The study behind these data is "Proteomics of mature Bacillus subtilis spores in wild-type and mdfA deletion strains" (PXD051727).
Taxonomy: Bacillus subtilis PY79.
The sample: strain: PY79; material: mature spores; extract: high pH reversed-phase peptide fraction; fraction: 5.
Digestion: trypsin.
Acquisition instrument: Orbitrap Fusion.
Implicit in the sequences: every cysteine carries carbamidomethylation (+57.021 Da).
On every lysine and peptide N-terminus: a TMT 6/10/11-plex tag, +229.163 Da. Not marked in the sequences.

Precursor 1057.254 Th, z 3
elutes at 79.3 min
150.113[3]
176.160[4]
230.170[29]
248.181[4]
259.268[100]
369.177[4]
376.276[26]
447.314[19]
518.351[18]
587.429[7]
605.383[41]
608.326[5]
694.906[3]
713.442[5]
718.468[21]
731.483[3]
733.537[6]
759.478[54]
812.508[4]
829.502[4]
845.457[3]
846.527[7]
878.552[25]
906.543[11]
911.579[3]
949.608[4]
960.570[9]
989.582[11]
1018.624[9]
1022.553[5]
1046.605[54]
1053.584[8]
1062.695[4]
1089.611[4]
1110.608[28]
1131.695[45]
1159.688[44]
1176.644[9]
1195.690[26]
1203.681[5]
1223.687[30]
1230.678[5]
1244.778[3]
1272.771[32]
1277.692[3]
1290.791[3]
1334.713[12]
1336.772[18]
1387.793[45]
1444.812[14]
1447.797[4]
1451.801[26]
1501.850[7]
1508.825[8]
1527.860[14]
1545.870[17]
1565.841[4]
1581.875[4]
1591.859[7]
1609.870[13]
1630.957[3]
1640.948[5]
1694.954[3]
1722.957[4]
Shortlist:
  KGDFM(ox)GILN(deam)GTIIGTSENQLSAAK - firm, 99%
Modifications: oxidation on M5 and deamidation on N9 | Chemical formula: C130[13C]12H236N31[15N]3O44S | Calculated mass: 3168.7309 Da | Taxon: Bacillus subtilis | Order not fixed by the main ion series: G2-D3
Annotated peaks:
cleaved tag 230.170
y1 376.276
y2 447.314
y3 518.351
b1 587.429
y4 605.383
y5 718.468
a3 731.483
b3 759.478
y6-NH3 829.502
y6 846.527
a4 878.552
b4 906.543
y7 960.570
b5-CH4SO 989.582
b6-CH4SO 1046.605
b5 1053.584
y8 1089.611
b6 1110.608
b7-CH4SO 1159.688
y9 1176.644
a7 1195.690
b7 1223.687
b8-CH4SO 1272.771
y10 1277.692
y11 1334.713
b8 1336.772
b9-CH4SO 1387.793
y12 1447.797
b9 1451.801
b10 1508.825
b11-CH4SO 1545.870
a11 1581.875
b11-H2O 1591.859
b11 1609.870
a12 1694.954
b12 1722.957